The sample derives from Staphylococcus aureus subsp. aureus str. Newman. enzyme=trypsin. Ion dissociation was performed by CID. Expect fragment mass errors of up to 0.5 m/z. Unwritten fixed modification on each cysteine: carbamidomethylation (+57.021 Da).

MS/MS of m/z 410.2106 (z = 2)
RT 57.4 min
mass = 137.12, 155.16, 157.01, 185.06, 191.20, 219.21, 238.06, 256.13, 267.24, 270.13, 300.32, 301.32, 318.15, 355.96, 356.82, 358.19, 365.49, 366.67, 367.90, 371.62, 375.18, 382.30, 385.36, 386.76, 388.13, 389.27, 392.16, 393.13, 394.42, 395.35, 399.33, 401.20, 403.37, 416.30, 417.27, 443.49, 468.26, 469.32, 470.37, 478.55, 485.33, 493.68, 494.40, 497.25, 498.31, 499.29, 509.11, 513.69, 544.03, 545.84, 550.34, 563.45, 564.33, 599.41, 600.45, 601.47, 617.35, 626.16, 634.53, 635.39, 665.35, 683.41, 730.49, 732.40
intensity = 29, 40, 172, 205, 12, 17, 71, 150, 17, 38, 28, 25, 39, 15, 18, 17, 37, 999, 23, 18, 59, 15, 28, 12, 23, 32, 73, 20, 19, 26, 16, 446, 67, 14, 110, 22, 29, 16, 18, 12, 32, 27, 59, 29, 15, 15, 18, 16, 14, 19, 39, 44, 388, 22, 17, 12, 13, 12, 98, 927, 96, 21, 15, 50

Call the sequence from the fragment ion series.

Precursor: m/z 410.2106; charge: 2+; neutral mass: 818.407 Da.

y series (read from the C-terminus; start 19.018, water plus a proton):
y 155.16: +136.14 = a stretch that the mass alone does not identify
y 270.13: +114.97 = D
y 417.27: +147.14 = F
y 564.33: +147.06 = F
y 635.39: +71.06 = A
y 732.40: +97.01 = P
How far from the last y ion to MH+? 87.01 = S

b-ion ladder, read starting at the N-terminus, from a single proton (1.007):
b2 185.06: +184.05 = a gap consistent with A + L/I, or P + S
b3 256.13: +71.07 = A
b4 403.37: +147.24 = F
b5 550.34: +146.97 = F
b6 665.35: +115.01 = D
What remains between the final b ion and the whole peptide (MH+, less water)? 136.05 = a stretch that the mass alone does not identify

What the steps support is SPAFFD<136.14>; they leave the rest open.

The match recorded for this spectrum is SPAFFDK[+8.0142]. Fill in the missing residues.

136.14 Da is K[+8.0142], whose residues add up to 136.109.
Total: 818.405 Da calculated, 818.407 Da from the precursor.

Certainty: confident, 99%
Matched peaks: 155.16 y1+; 270.13 y2+; 417.27 y3+; 564.33 y4+; 635.39 y5+; 732.40 y6+; 366.67 y6++; 185.06 b2+; 256.13 b3+; 403.37 b4+; 550.34 b5+; 665.35 b6+; 137.12 y1-H2O+; 157.01 a2+; 401.20 prec-H2O++